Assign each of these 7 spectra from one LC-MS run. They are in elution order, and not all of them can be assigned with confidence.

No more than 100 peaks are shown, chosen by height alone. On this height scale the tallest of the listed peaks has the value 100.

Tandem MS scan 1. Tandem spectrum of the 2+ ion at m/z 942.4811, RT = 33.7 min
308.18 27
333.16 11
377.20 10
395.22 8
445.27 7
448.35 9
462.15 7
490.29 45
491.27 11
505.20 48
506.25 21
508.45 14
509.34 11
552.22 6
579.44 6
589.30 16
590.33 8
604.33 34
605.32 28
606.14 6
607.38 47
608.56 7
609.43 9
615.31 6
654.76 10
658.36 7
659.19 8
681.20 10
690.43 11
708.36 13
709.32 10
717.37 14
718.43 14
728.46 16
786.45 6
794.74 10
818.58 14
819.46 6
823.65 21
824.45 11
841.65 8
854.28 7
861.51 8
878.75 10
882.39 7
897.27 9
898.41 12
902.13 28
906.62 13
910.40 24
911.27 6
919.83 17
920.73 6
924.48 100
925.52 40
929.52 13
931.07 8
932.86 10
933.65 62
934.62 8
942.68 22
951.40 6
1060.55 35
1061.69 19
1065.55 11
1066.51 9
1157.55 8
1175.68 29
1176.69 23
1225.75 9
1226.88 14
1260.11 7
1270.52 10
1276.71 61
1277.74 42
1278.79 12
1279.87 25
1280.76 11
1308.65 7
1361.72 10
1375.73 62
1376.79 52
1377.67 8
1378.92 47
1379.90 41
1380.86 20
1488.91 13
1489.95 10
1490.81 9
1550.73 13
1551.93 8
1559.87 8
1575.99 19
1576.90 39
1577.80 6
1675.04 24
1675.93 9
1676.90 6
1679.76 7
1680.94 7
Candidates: {"AHVSIVTDNQTLVGDEGK picked at isotope +1": 0.99}
Elemental formula: C79H131N23O30 | Theoretical neutral mass: 1881.9432 Da | Explained intensity: 59%
Interpreted peaks: {"333.16": "y3", "448.35": "y4", "505.20": "y5", "604.33": "y6", "717.37": "y7", "818.58": "y8", "1060.55": "y10", "1175.68": "y11", "1276.71": "y12", "1375.73": "y13", "1488.91": "y14", "1575.99": "y15", "1675.04": "y16", "906.62": "y17^2", "308.18": "b3", "395.22": "b4", "508.45": "b5", "607.38": "b6", "708.36": "b7", "823.65": "b8", "1065.55": "b10", "1279.87": "b12", "1378.92": "b13", "1550.73": "b15", "1679.76": "b16", "929.52": "y9-NH3", "1157.55": "y11-H2O", "377.20": "b4-H2O", "490.29": "b5-H2O", "589.30": "b6-H2O", "690.43": "b7-H2O", "1361.72": "b13-NH3", "579.44": "a6", "932.86": "parent-H2O^2", "491.27": "b5-H2O+i", "506.25": "y5+i", "590.33": "b6-H2O+i", "608.56": "b6+i", "819.46": "y8+i", "824.45": "b8+i", "1061.69": "y10+i", "1066.51": "b10+i", "1176.69": "y11+i", "1277.74": "y12+i", "1280.76": "b12+i", "1376.79": "y13+i", "1379.90": "b13+i", "1489.95": "y14+i", "1551.93": "b15+i", "1675.93": "y16+i", "1680.94": "b16+i"}

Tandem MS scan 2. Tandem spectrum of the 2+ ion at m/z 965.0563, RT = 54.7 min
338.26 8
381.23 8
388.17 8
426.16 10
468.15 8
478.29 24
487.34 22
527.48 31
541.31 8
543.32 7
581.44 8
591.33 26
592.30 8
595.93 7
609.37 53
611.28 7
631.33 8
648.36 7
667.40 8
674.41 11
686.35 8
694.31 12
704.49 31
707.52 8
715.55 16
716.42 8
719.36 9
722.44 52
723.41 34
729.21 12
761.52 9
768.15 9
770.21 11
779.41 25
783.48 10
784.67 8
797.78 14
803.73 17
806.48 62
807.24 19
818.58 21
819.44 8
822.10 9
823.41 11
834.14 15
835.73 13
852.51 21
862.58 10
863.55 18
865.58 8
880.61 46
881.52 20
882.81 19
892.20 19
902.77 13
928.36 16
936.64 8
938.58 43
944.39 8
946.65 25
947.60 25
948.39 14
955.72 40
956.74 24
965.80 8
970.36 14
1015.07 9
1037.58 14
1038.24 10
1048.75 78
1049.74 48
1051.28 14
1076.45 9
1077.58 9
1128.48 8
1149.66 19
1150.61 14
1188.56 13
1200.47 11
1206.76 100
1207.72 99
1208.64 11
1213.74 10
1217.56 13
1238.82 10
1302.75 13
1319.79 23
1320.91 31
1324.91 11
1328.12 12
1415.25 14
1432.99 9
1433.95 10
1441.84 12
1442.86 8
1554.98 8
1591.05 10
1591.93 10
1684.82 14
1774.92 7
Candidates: {"SHISALLGTPVHLDLQVK picked at isotope +1": 0.99}
Elemental formula: C87H146N24O25 | Theoretical neutral mass: 1927.0891 Da | Explained intensity: 43%
Interpreted peaks: {"487.34": "y4", "715.55": "y6", "852.51": "y7", "1048.75": "y9", "1149.66": "y10", "1206.76": "y11", "1319.79": "y12", "1432.99": "y13", "1591.05": "y15", "338.26": "b3", "609.37": "b6", "722.44": "b7", "779.41": "b8", "880.61": "b9", "1213.74": "b12", "1441.84": "b14", "1554.98": "b15", "1302.75": "y12-NH3", "478.29": "b5-H2O", "591.33": "b6-H2O", "704.49": "b7-H2O", "761.52": "b8-H2O", "862.58": "b9-H2O", "581.44": "a6", "955.72": "parent-H2O^2", "716.42": "y6+i", "881.52": "b9+i", "1049.74": "y9+i", "1150.61": "y10+i", "1433.95": "y13+i", "1442.86": "b14+i", "1591.93": "y15+i"}

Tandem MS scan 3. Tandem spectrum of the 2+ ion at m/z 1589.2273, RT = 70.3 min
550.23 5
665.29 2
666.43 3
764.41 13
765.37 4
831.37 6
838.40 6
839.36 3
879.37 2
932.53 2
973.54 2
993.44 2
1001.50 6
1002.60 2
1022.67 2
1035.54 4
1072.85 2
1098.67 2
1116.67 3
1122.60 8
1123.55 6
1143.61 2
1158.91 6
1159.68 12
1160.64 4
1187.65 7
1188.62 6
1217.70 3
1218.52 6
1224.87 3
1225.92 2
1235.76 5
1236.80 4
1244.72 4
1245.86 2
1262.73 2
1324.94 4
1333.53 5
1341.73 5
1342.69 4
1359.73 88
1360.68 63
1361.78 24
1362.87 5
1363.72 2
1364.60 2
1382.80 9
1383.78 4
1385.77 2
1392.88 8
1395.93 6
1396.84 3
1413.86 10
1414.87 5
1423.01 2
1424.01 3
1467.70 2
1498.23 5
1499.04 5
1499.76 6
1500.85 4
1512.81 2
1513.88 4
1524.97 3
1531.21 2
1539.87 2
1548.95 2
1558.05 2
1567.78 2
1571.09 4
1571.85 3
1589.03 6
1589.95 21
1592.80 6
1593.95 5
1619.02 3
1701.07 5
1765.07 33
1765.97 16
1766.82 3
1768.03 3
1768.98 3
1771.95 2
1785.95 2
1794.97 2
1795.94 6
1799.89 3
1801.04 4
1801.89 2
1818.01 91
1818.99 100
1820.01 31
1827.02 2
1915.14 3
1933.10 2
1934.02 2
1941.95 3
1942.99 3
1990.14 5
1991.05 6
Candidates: {"AENLTHGDYWGDPQPLFLSGVDVDEDMR picked at isotope +1": 0.90, "AENLTHGDYWGDPQ(+0.98)PLFLSGVDVDEDMR": 0.05}
A deamidated peptide is hard to tell from a heavier isotope of the unmodified one.
Elemental formula: C139H202N36O48S | Theoretical neutral mass: 3175.4193 Da | Explained intensity: 62%
Interpreted peaks (top candidate): {"550.23": "y4", "665.29": "y5", "764.41": "y6", "879.37": "y7", "1035.54": "y9", "1122.60": "y10", "1235.76": "y11", "1382.80": "y12", "1592.80": "y14", "1818.01": "y16", "1933.10": "y17", "1990.14": "y18", "666.43": "b6", "838.40": "b8", "1001.50": "b9", "1187.65": "b10", "1244.72": "b11", "1359.73": "b12", "1794.97": "b16", "1941.95": "b17", "1217.70": "y11-H2O", "1799.89": "y16-H2O", "1801.04": "y16-NH3", "1915.14": "y17-H2O", "1341.73": "b12-H2O", "1567.78": "b14-NH3", "973.54": "a9", "1159.68": "a10", "765.37": "y6+i", "839.36": "b8+i", "1002.60": "b9+i", "1123.55": "y10+i", "1188.62": "b10+i", "1236.80": "y11+i", "1245.86": "b11+i", "1360.68": "b12+i", "1383.78": "y12+i", "1593.95": "y14+i", "1801.89": "y16-NH3+i", "1818.99": "y16+i", "1934.02": "y17+i", "1942.99": "b17+i", "1991.05": "y18+i"}

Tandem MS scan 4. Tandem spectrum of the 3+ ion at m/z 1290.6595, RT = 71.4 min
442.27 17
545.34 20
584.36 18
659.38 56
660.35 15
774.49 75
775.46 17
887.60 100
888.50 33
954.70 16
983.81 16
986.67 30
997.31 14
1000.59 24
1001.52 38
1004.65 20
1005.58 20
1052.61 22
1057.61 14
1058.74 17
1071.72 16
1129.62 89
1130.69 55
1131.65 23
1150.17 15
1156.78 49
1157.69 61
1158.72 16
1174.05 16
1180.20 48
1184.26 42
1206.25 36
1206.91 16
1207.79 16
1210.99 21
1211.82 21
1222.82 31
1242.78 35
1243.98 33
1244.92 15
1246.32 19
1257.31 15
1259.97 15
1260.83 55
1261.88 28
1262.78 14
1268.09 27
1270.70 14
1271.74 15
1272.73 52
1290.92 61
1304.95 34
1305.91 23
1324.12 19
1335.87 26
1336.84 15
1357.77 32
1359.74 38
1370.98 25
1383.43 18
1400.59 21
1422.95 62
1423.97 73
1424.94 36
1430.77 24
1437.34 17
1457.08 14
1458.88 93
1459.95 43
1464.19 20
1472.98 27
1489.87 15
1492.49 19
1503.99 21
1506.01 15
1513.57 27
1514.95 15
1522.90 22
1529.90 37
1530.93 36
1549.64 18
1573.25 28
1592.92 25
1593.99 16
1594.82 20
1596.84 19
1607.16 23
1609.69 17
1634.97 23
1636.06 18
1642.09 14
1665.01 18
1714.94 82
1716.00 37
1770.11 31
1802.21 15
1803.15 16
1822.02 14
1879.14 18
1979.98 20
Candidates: {"FALPNSTILIHQPAMGQATYGQ(+0.98)ATDIEILDNEIQR": 0.45, "FALPNSTILIHQPAMGQ(+0.98)ATYGQATDIEILDNEIQR": 0.35, "FALPNSTILIHQPAMGQATYGQATDIEILDNEIQR picked at isotope +1": 0.05, "other": 0.15}
A deamidated peptide is hard to tell from a heavier isotope of the unmodified one.
Interpreted peaks (top candidate): {"545.34": "y4", "659.38": "y5", "774.49": "y6", "887.60": "y7", "1000.59": "y8", "1129.62": "y9", "1242.78": "y10", "1357.77": "y11", "1458.88": "y12", "1529.90": "y13", "1879.14": "y16", "1979.98": "y17", "1184.26": "y21^2", "1268.09": "y23^2", "1770.11": "y32^2", "1335.87": "b12", "1503.99": "b14", "1634.97": "b15", "1206.91": "b23^2", "1257.31": "b24^2", "1492.49": "b28^2", "660.35": "y5+i", "775.46": "y6+i", "888.50": "y7+i", "1130.69": "y9+i", "1243.98": "y10+i", "1336.84": "b12+i", "1459.95": "y12+i", "1530.93": "y13+i", "1636.06": "b15+i"}

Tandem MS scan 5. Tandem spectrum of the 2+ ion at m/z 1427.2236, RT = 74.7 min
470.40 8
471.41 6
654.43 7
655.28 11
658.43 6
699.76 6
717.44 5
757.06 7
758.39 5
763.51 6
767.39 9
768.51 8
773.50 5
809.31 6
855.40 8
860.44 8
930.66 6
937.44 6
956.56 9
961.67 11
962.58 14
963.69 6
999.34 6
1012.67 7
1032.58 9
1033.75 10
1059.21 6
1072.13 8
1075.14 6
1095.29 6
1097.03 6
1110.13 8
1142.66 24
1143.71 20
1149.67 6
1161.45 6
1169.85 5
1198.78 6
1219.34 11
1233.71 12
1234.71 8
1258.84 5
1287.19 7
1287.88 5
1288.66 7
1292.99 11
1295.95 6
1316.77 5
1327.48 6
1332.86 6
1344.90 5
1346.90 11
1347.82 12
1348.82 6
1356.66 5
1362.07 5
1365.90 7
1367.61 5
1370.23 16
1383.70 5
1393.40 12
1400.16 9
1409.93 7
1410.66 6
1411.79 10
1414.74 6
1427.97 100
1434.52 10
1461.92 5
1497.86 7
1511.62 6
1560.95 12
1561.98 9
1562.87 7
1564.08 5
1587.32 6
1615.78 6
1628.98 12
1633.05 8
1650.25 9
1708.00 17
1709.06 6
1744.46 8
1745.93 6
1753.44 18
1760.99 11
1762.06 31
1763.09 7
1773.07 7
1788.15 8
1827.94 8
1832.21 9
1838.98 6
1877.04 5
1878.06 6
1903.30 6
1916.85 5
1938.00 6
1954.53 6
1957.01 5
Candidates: {"DMGLVSQVFDEATLN(+0.98)SLAGHLAIGHTR": 0.70, "DMGLVSQVFDEATLNSLAGHLAIGHTR picked at isotope +1": 0.10, "other": 0.20}
A deamidated peptide is hard to tell from a heavier isotope of the unmodified one.
Interpreted peaks (top candidate): {"470.40": "y4", "654.43": "y6", "961.67": "y9", "1032.58": "y10", "1347.82": "y13", "1561.98": "y15", "1633.05": "y16", "1762.06": "y17", "1877.04": "y18", "1012.67": "y19^2", "1169.85": "y22^2", "1219.34": "y23^2", "1348.82": "y13+i", "1562.87": "y15+i", "1763.09": "y17+i", "1878.06": "y18+i"}

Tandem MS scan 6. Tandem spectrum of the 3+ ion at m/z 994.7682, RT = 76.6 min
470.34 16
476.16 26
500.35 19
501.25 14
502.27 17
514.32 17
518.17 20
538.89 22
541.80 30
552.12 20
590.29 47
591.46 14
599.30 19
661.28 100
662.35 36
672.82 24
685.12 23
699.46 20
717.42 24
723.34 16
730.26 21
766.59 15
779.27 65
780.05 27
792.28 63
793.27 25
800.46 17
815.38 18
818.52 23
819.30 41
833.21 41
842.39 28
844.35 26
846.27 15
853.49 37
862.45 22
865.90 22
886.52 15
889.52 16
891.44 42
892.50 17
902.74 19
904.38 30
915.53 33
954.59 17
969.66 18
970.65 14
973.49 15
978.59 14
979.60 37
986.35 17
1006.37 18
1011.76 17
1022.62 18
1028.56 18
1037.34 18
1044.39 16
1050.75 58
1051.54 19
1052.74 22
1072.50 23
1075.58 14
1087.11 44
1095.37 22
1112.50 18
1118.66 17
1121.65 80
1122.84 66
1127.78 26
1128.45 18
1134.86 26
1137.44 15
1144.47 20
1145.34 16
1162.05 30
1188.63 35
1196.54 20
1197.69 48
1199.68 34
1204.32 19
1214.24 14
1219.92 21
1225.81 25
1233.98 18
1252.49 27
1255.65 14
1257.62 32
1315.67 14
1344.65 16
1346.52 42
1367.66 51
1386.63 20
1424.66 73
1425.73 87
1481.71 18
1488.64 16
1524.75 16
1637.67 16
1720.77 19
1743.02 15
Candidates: {"GEVDHIAEQAFFNVGDMDDVMANWDR picked at isotope +1": 0.99}
Elemental formula: C128H185N35O44S2 | Theoretical neutral mass: 2980.2756 Da | Explained intensity: 39%
Interpreted peaks: {"476.16": "y3", "590.29": "y4", "661.28": "y5", "792.28": "y6", "891.44": "y7", "1006.37": "y8", "1121.65": "y9", "1252.49": "y10", "1367.66": "y11", "1424.66": "y12", "1637.67": "y14", "819.30": "y14^2", "979.60": "b9", "1050.75": "b10", "1197.69": "b11", "1344.65": "b12", "730.26": "b13^2", "779.27": "b14^2", "1196.54": "b22^2", "1346.52": "b24^2", "591.46": "y4+i", "662.35": "y5+i", "793.27": "y6+i", "892.50": "y7+i", "1122.84": "y9+i"}

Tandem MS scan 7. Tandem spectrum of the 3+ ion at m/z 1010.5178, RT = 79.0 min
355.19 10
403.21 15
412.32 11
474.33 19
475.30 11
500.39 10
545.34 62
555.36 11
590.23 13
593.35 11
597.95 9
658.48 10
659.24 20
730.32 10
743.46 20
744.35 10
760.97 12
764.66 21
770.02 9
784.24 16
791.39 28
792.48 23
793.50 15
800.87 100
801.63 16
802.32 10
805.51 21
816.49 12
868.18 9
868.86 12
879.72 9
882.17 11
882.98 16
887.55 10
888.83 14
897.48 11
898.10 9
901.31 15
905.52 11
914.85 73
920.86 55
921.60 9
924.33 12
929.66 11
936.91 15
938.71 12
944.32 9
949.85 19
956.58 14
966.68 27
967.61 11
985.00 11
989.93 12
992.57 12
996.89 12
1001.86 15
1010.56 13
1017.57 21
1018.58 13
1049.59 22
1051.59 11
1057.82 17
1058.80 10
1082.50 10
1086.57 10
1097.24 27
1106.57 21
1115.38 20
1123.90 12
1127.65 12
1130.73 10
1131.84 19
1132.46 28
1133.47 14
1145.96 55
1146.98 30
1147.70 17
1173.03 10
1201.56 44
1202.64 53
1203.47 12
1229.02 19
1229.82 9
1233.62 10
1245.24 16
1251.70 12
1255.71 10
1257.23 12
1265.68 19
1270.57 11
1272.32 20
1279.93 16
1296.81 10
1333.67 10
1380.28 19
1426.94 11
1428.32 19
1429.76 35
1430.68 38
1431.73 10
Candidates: {"DQIESIDERDIDRIEAIILSMTPAER picked at isotope +1": 0.80, "other": 0.20}
Interpreted peaks: {"791.39": "y7", "1017.57": "y9", "1130.73": "y10", "800.87": "y14^2", "1272.32": "y22^2", "1086.57": "b9", "1429.76": "b12", "555.36": "b5-H2O or y5-H2O", "914.85": "y16^2 or b15^2", "1201.56": "b10 or y11", "1229.02": "y21^2 or b21^2", "1018.58": "y9+i", "1430.68": "b12+i"}

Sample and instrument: The sample derives from Cutibacterium granulosum DSM 20700. The digestion used trypsin. Instrument: Orbitrap Fusion Lumos (fragmentation by CID). Low-resolution MS/MS; allow 0.5 m/z on fragment masses.